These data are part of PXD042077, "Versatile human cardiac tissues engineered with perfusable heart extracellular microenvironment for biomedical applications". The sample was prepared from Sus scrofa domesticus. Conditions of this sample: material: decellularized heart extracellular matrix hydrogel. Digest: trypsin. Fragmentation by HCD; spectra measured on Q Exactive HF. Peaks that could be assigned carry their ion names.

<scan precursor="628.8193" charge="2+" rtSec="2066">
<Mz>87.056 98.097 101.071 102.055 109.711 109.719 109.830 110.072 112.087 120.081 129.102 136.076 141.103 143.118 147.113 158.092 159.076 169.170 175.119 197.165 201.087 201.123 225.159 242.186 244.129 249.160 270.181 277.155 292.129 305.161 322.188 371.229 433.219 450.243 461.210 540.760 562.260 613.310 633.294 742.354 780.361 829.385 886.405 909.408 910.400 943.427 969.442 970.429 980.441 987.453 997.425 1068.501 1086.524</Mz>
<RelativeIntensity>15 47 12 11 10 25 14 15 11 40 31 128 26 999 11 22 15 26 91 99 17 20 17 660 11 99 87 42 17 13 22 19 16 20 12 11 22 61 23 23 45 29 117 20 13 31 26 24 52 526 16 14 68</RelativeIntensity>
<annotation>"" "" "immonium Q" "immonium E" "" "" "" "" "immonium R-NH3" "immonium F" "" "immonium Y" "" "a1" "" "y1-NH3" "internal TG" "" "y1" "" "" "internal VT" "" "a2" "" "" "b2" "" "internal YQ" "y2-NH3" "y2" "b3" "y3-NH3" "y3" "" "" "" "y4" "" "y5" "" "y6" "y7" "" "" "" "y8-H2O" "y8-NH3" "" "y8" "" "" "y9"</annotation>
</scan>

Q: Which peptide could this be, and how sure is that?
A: (+57.02)-LVTGSEYQFR, fairly confident